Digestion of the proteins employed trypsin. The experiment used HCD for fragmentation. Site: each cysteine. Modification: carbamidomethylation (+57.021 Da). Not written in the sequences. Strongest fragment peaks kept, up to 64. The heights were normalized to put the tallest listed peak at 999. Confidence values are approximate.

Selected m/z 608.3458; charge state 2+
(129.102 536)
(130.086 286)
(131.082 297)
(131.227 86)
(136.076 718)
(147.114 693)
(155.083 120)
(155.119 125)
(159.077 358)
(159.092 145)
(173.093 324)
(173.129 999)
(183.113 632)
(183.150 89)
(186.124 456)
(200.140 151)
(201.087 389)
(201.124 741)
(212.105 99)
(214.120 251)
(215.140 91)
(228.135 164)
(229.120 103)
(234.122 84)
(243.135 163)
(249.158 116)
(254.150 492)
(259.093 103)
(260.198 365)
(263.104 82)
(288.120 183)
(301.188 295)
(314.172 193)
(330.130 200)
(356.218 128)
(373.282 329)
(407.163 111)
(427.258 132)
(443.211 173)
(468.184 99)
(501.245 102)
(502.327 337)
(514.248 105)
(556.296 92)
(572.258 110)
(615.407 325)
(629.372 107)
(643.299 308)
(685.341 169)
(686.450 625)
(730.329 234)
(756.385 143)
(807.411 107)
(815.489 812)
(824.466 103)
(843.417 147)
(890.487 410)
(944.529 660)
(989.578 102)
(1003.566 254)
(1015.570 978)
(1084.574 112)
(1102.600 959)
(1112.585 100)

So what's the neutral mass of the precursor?
1214.677 Da, found by subtracting 1.00728 from the m/z and multiplying the difference by 2.

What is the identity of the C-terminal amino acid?
That is lysine (K).

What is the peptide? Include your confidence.
#1 LSAEEALEILK, 99%

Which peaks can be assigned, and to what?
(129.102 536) y1-H2O
(130.086 286) y1-NH3
(131.082 297) int(SA-CO)
(131.227 86) n/a
(136.076 718) n/a
(147.114 693) y1
(155.083 120) n/a
(155.119 125) n/a
(159.077 358) int(SA)
(159.092 145) n/a
(173.093 324) int(AE-CO)
(173.129 999) a2
(183.113 632) b2-H2O
(183.150 89) n/a
(186.124 456) n/a
(200.140 151) n/a
(201.087 389) int(AE)
(201.124 741) b2
(212.105 99) n/a
(214.120 251) n/a
(215.140 91) int(LE-CO)
(228.135 164) n/a
(229.120 103) n/a
(234.122 84) n/a
(243.135 163) int(LE)
(249.158 116) n/a
(254.150 492) b3-H2O
(259.093 103) int(EE)
(260.198 365) y2
(263.104 82) n/a
(288.120 183) int(SAE)
(301.188 295) n/a
(314.172 193) int(EAL)
(330.130 200) int(AEE)
(356.218 128) int(LEI)
(373.282 329) y3
(407.163 111) n/a
(427.258 132) int(ALEI)
(443.211 173) int(EEAL)
(468.184 99) n/a
(501.245 102) n/a
(502.327 337) y4
(514.248 105) n/a
(556.296 92) n/a
(572.258 110) n/a
(615.407 325) y5
(629.372 107) n/a
(643.299 308) n/a
(685.341 169) n/a
(686.450 625) y6
(730.329 234) n/a
(756.385 143) n/a
(807.411 107) n/a
(815.489 812) y7
(824.466 103) n/a
(843.417 147) b8
(890.487 410) n/a
(944.529 660) y8
(989.578 102) n/a
(1003.566 254) n/a
(1015.570 978) y9
(1084.574 112) n/a
(1102.600 959) y10
(1112.585 100) n/a

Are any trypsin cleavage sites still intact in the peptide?
Missed cleavages: none.

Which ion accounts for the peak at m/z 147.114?
The identity of the m/z 147.114 peak is y1: the last residue (K), charge 1+.

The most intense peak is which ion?
m/z 173.129 = a2; the first 2 residues (LS), charge 1+, minus CO.